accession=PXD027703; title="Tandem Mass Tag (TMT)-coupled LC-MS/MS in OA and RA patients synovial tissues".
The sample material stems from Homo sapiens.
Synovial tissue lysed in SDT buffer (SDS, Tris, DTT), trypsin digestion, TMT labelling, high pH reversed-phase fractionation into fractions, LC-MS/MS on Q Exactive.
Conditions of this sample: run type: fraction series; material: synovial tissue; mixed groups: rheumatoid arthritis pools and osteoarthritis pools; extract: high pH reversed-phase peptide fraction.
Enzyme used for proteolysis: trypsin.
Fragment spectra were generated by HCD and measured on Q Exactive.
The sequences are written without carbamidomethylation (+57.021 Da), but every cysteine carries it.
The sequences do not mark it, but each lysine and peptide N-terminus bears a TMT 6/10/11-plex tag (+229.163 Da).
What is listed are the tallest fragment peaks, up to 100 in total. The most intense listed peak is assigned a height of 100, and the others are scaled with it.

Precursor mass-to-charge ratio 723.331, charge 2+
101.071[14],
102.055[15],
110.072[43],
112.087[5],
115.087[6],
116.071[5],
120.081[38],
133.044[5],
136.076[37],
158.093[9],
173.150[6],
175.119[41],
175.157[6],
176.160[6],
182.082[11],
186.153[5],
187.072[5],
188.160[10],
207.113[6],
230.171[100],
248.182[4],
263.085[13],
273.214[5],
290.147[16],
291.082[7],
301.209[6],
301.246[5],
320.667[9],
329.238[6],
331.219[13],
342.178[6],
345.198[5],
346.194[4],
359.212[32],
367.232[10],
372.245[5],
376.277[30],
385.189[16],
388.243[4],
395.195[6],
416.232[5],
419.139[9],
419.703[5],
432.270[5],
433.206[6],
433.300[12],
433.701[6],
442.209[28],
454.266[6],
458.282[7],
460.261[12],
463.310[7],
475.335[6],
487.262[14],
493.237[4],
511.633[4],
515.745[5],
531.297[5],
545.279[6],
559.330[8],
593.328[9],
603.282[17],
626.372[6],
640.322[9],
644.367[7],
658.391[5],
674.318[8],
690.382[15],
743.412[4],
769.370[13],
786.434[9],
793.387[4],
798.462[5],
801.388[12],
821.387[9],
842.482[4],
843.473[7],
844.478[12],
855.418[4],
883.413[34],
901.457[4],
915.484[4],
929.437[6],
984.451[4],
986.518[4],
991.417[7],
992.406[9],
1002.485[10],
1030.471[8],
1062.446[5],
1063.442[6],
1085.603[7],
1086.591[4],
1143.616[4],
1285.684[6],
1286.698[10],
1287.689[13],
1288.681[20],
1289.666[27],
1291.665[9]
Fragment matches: 182.082 (y1); 992.406 (y8); 367.232 (b1); 454.266 (b2); 640.322 (b4); 769.370 (b5); 385.189 (b5++); 883.413 (b6); 442.209 (b6++); 1030.471 (b7); 515.745 (b7++); 433.206 (b6-H2O++); 433.701 (b6-NH3++); 855.418 (a6); 1002.485 (a7); 102.055 (imm. E); 110.072 (imm. H); 120.081 (imm. F); 136.076 (imm. Y); 230.171 (whole tag)
Best hit: HSGEENFYAY (confidence 98%)
Mods: only the fixed ones | Theoretical neutral mass: 1444.6462 Da | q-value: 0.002 | Protein's organism: Homo sapiens | Precursor neutral mass: 1444.647 Da | Cleavage: one end was not made by the enzyme | Stretches of unproven order: G3-E4, Y8-A9